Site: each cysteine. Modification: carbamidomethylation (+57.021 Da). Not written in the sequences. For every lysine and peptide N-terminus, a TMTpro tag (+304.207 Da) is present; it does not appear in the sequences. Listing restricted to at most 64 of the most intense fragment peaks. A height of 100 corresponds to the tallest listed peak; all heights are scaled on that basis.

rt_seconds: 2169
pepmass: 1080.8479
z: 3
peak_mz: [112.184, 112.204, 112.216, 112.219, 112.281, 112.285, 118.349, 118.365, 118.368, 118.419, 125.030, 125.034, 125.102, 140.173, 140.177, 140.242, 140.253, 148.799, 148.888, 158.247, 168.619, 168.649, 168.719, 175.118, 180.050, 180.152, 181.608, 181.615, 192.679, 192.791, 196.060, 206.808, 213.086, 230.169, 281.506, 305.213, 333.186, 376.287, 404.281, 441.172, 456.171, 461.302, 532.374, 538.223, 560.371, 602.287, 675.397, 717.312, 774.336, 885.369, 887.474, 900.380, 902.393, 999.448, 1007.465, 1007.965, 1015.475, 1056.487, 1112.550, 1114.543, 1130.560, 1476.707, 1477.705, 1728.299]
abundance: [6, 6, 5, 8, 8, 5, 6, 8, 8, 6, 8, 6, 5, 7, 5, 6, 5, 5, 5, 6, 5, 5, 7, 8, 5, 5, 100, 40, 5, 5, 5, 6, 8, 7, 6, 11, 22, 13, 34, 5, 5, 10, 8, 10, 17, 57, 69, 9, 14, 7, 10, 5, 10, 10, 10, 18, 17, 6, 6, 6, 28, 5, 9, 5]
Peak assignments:
175.118: y1+
213.086: int. DP
305.213: whole tag
333.186: y3+
376.287: a1+
404.281: b1+
441.172: int. PNND
456.171: int. DPDQ
461.302: b2+
532.374: a3+
538.223: int. PPNND
560.371: b3+
602.287: y6+
675.397: b4+
717.312: y7+
774.336: y8+
885.369: y9-NH3+
887.474: b6+
902.393: y9+
1007.465: y19++
1007.965: y19++ iso1
1015.475: y10+
1112.550: b8-H2O+
1114.543: y11+
1130.560: b8+
1476.707: y14+
1477.705: y14+ iso1
Best hit: VGVDPDQDPPPNNDSFQVLQGDGPDSAR [99%]
PTMs: only the fixed ones | Chemical formula: C131[13C]7H211N37[15N]2O51 | Theoretical neutral mass: 3239.5292 Da | Mass error: -2.3 ppm | Matched intensity: 55% | Cleavages seen: 16 of 27 | Protein match: Sodium/hydrogen exchanger 7 (SLC9A7, Q96T83) | Measured neutral mass: 3239.522 Da | Residues the ladder does not order: P5-D6, Q7-D8, P10-D14, S15-Q17, G23-D25, S26-A27

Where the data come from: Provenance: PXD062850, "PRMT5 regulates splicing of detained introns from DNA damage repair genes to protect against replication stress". Source organism: Homo sapiens. Recorded for this sample: material: Merkel cell carcinoma cells. The proteins were cleaved with trypsin. Fragmentation was carried out by HCD, with Orbitrap Eclipse as the instrument.